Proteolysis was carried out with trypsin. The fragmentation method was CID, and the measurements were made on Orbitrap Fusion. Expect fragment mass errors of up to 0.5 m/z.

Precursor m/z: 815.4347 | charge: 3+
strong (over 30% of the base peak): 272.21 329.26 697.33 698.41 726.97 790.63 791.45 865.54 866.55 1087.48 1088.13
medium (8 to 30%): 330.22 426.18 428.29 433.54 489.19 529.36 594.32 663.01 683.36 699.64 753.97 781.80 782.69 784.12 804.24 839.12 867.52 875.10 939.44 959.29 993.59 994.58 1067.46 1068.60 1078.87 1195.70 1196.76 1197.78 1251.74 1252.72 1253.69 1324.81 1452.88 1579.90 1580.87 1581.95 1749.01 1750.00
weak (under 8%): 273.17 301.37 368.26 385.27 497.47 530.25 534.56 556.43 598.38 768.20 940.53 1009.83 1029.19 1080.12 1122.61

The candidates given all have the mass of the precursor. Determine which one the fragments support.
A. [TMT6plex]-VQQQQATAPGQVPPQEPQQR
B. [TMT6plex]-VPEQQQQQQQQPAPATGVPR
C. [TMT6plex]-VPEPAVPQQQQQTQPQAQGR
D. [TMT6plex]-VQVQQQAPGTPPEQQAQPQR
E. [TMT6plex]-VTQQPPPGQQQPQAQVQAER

Select B ([TMT6plex]-VPEQQQQQQQQPAPATGVPR). Number of matched b and y ions: 4 for A, 17 for B, 5 for C, 6 for D and 3 for E.

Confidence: secure, 99%
Ions assigned: 790.63 = b11 2+, 865.54 = y9, 697.33 = y7, 329.26 = b1, 1087.48 = b18 2+, 272.21 = y2, 433.54 = y9 2+, 428.29 = y4, 1067.46 = b7, 529.36 = y5, 993.59 = y10, 1579.90 = b11, 939.44 = b6, 683.36 = b4, 1195.70 = b8, 426.18 = b2, 839.12 = b12 2+, 534.56 = b7 2+, 1009.83 = y18 2+, 497.47 = y10 2+, 598.38 = b8 2+, 940.53 = b6 isotope